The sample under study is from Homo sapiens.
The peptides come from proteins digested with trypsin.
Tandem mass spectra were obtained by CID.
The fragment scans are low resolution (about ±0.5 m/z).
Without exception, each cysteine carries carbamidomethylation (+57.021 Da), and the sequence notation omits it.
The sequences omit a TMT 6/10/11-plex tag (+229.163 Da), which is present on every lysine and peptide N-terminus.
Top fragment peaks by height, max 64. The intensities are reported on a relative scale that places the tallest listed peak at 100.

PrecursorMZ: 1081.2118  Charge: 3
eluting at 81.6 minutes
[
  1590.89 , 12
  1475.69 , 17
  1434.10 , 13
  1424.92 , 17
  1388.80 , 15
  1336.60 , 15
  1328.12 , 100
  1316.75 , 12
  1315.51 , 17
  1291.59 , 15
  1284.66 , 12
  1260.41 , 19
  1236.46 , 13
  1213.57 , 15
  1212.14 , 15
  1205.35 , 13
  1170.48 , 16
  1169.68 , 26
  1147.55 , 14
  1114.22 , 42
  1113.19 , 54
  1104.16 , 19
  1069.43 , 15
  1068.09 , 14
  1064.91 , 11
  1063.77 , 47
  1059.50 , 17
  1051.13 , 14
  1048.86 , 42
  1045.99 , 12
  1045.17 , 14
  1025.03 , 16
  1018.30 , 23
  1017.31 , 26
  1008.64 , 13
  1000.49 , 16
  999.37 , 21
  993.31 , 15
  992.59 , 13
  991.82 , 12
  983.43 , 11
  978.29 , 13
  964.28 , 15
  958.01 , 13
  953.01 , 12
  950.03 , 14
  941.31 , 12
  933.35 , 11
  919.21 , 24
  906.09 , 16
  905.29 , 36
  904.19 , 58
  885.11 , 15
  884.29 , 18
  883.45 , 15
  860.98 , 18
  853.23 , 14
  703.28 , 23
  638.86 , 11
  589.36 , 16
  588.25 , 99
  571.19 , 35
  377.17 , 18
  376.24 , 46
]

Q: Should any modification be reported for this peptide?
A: None to report.

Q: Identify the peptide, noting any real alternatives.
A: LIDWLEDAESHLDSELEISNDPDK (99%)

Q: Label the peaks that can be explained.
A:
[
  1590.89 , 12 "?"
  1475.69 , 17 "y_11+"
  1434.10 , 13 "?"
  1424.92 , 17 "?"
  1388.80 , 15 "?"
  1336.60 , 15 "?"
  1328.12 , 100 "b_21++"
  1316.75 , 12 "?"
  1315.51 , 17 "?"
  1291.59 , 15 "?"
  1284.66 , 12 "?"
  1260.41 , 19 "?"
  1236.46 , 13 "?"
  1213.57 , 15 "?"
  1212.14 , 15 "?"
  1205.35 , 13 "?"
  1170.48 , 16 "?"
  1169.68 , 26 "b_18++"
  1147.55 , 14 "?"
  1114.22 , 42 "?"
  1113.19 , 54 "b_17++"
  1104.16 , 19 "b_17-H2O++"
  1069.43 , 15 "?"
  1068.09 , 14 "?"
  1064.91 , 11 "?"
  1063.77 , 47 "?"
  1059.50 , 17 "?"
  1051.13 , 14 "?"
  1048.86 , 42 "b_16++"
  1045.99 , 12 "?"
  1045.17 , 14 "?"
  1025.03 , 16 "?"
  1018.30 , 23 "?"
  1017.31 , 26 "y_7+"
  1008.64 , 13 "?"
  1000.49 , 16 "b_6+ isotope"
  999.37 , 21 "b_6+"
  993.31 , 15 "?"
  992.59 , 13 "?"
  991.82 , 12 "b_15++"
  983.43 , 11 "?"
  978.29 , 13 "?"
  964.28 , 15 "y_15++"
  958.01 , 13 "?"
  953.01 , 12 "?"
  950.03 , 14 "?"
  941.31 , 12 "?"
  933.35 , 11 "?"
  919.21 , 24 "?"
  906.09 , 16 "?"
  905.29 , 36 "y_6+ isotope"
  904.19 , 58 "y_6+"
  885.11 , 15 "?"
  884.29 , 18 "b_13++"
  883.45 , 15 "?"
  860.98 , 18 "?"
  853.23 , 14 "?"
  703.28 , 23 "y_4+"
  638.86 , 11 "?"
  589.36 , 16 "y_3+ isotope"
  588.25 , 99 "y_3+"
  571.19 , 35 "b_3+"
  377.17 , 18 "?"
  376.24 , 46 "y_1+"
]

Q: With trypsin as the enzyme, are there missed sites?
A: Missed cleavages: none.

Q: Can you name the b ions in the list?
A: b3, b6, b13, b15, b16, b17, b18 and b21.

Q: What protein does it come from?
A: Microtubule-actin cross-linking factor 1, isoforms 6/7 (MACF1, O94854), residues 2690 to 2713.

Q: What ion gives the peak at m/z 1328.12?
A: The ion observed at m/z 1328.12 is b_21++. It represents the first 21 residues (LIDWLEDAESHLDSELEISND), charge 2+.